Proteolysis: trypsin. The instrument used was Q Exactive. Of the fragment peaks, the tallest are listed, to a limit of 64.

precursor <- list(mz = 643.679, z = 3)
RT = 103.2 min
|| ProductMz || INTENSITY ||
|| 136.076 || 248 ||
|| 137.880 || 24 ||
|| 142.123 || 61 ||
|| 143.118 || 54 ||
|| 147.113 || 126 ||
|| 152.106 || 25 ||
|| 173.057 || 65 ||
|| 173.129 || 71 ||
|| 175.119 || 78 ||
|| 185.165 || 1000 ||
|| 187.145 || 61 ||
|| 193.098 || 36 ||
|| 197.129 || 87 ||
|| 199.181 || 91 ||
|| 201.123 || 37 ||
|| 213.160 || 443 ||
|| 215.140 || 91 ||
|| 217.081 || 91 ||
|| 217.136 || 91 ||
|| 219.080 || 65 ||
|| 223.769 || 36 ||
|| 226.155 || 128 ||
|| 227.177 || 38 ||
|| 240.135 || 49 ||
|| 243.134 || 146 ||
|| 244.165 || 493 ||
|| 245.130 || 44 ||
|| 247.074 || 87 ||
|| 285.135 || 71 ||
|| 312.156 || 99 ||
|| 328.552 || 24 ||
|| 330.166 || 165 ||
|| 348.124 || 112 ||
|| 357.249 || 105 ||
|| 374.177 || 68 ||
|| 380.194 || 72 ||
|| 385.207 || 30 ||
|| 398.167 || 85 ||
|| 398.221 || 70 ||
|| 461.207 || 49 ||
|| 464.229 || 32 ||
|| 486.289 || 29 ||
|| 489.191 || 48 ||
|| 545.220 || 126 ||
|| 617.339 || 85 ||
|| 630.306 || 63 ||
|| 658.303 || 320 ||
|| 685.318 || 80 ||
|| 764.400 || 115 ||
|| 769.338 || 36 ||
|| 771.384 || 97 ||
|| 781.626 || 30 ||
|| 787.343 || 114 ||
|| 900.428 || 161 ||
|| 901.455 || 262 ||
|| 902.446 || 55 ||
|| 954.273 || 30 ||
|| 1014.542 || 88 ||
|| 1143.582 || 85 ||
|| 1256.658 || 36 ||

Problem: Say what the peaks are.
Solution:
y1 +K	147.113
y2 +P	244.165
y3 +L	357.249
y4 +E	486.289
y5 +M	617.339
y6 +F	764.400
y7 +H	901.455
y8 +I	1014.542
y9 +E	1143.582
y10 +L	1256.658
b2 +VL	213.160
y2-H2O	226.155
a2	185.165
LT-CO internal	187.145
LT-H2O internal	197.129
LL-CO internal	199.181
LT internal	215.140
TD internal	217.081
ML-CO internal	217.136
DM-CO internal	219.080
LL internal	227.177
LE internal	243.134
ML internal	245.130
DM internal	247.074
HF internal	285.135
LTD-H2O internal	312.156
LTD internal	330.166
TDM internal	348.124
MLE internal	374.177
EIH internal	380.194
IHF internal	398.221
LTDM internal	461.207
HFME internal	545.220

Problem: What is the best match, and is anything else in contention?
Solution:
#1 VLLTDMLEIHFMELPK 0.99